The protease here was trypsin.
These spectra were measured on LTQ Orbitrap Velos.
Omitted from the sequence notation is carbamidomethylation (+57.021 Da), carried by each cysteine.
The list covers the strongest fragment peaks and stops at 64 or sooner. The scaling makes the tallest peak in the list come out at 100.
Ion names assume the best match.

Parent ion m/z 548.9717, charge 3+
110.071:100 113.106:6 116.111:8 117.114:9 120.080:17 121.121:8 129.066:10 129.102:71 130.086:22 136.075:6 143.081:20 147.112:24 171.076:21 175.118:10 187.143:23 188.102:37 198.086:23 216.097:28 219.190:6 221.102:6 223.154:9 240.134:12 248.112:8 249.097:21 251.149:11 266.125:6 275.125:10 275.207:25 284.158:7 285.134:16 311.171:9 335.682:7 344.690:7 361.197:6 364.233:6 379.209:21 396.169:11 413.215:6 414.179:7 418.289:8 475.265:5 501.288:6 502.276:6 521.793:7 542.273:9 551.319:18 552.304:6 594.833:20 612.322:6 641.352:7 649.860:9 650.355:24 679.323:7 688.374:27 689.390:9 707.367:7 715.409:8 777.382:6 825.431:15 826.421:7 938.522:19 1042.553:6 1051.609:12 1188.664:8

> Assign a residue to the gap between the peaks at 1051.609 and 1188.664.
Gap: 137.055 | Match: histidine (H) | Residue mass: 137.059

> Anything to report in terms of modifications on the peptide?
None to report.

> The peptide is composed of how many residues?
Number of residues: 13.

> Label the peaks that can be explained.
ion	m/z
y1	147.112
y2	275.207
y4	551.319
y5	688.374
y5++	344.690
y6	825.431
y6++	413.215
y7	938.522
y8	1051.609
y9	1188.664
y9++	594.833
y11++	715.409
b2	216.097
y1-H2O	129.102
y1-NH3	130.086
y5-H2O++	335.682
y10-H2O++	649.860
y10-NH3++	650.355
b2-H2O	198.086
b3-H2O	311.171
b10-H2O++	612.322
a2	188.102
int(HL-CO)	223.154
int(HL)	251.149
int(QH)	266.125
int(HH)	275.125
int(HF)	285.134
int(HLI)	364.233
int(IQH)	379.209
int(HFE)	414.179
int(HLIH)	501.288
int(HFEK)	542.273
immonium H	110.071
immonium F	120.080

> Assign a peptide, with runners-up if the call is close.
NTIQHLIHHFEKK (very high)